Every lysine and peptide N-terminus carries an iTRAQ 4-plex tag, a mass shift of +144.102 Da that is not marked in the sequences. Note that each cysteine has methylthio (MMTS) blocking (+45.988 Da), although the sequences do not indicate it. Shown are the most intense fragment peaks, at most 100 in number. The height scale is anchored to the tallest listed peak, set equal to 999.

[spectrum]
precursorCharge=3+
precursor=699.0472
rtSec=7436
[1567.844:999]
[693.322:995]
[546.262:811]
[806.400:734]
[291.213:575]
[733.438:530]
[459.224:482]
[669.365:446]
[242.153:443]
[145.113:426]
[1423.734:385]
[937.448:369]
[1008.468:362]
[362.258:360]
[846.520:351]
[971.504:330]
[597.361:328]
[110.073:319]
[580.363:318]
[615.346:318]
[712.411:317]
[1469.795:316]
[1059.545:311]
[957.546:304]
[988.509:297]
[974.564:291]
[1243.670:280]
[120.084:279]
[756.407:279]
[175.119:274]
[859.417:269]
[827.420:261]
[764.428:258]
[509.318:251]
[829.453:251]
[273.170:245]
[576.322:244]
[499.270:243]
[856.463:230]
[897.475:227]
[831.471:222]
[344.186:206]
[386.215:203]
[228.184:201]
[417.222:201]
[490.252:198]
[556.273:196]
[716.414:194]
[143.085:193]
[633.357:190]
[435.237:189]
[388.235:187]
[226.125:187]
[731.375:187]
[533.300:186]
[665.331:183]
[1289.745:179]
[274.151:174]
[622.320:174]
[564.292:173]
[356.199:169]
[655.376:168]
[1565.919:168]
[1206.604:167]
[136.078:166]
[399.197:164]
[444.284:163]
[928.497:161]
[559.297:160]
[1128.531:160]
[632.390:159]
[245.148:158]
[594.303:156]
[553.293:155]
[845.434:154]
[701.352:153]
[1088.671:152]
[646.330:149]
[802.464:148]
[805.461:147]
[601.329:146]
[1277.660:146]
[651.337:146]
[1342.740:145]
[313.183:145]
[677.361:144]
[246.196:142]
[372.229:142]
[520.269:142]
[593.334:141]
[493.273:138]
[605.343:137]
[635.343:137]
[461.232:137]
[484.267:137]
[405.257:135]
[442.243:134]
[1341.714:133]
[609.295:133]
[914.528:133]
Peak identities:
175.119 y1
632.390 y5
733.438 y6
846.520 y7
974.564 y8
1289.745 y11
273.170 b1
546.262 b4
693.322 b5
806.400 b6
937.448 b7
1008.468 b8
716.414 y6-NH3
957.546 y8-NH3
665.331 a5
Candidate sequences:
* QASDFLMALQLTGAGKR - confident
Error: -14.4 ppm
Share of listed intensity explained: 24%
Bond coverage: 11 of 16
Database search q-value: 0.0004
Observed mass: 2094.120 Da
Residues whose order the peaks leave open: A2-D4, G13-K16

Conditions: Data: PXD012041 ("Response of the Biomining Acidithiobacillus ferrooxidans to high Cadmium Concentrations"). This sample is of Acidithiobacillus ferrooxidans ATCC 53993 origin. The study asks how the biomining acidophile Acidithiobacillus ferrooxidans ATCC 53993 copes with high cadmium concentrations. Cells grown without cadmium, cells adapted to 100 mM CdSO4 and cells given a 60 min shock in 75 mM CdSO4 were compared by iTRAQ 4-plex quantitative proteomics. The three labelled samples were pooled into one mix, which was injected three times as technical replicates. Recorded for this sample: strain: ATCC 53993; material: cells; itraq mix: control (114), adapted to 100 mM CdSO4 (115), 60 min shock in 75 mM CdSO4 (116). The digestion used trypsin. Recorded on TripleTOF 5600.